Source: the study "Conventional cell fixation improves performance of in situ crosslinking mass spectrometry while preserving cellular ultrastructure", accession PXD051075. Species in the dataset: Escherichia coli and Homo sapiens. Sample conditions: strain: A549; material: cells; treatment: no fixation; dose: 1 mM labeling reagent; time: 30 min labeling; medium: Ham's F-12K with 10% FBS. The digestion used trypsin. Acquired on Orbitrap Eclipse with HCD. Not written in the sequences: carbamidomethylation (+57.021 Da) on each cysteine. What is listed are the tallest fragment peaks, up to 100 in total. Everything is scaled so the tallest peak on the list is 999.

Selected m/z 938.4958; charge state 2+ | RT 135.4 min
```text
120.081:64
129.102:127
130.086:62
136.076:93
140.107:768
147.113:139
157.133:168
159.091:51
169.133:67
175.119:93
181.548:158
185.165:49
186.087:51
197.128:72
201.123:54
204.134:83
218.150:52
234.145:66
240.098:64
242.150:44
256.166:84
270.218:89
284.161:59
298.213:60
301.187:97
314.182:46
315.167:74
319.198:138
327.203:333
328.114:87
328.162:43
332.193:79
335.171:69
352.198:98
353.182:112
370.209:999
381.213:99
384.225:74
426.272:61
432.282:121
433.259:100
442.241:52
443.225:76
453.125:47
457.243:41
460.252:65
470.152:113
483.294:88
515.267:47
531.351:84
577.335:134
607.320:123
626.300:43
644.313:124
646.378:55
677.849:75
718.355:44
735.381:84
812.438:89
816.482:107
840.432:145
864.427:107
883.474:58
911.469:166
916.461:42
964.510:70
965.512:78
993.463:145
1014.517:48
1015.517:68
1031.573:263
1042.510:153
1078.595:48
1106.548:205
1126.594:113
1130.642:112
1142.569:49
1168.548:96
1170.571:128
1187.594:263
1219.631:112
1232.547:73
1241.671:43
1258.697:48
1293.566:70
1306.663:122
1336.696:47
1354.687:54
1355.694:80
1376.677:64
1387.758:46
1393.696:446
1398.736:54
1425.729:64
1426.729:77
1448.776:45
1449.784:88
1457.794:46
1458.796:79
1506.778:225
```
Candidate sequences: {"NAK(+56.03)ISSLLEEQFQQGK": "90%"}
Modified residues: propionylation on K3
Error: +1.7 ppm
Share of listed intensity explained: 37%
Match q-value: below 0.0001
Organism: Homo sapiens
Measured neutral mass: 1874.977 Da
Order not fixed by the main ion series: N1-A2
Fragment annotation:
m/z 370.209: b3
m/z 1393.696: y12
m/z 1506.778: y13
m/z 1106.548: y9
m/z 993.463: y8
m/z 147.113: y1
m/z 129.102: y1-H2O
m/z 607.320: y5
m/z 1306.663: y11
m/z 1219.631: y10
m/z 353.182: b3-NH3
m/z 864.427: y7
m/z 433.259: b8-H2O(2+)
m/z 352.198: b3-H2O
m/z 483.294: b4
m/z 735.381: y6
m/z 204.134: y2
m/z 332.193: y3
m/z 443.225: y4-NH3
m/z 315.167: y3-NH3
m/z 460.252: y4
m/z 1376.677: y12-NH3
m/z 120.081: imm(F)
m/z 130.086: y1-NH3
m/z 1398.736: b12-H2O
m/z 442.241: y4-H2O
m/z 186.087: b2
m/z 314.182: y3-H2O
m/z 718.355: y6-NH3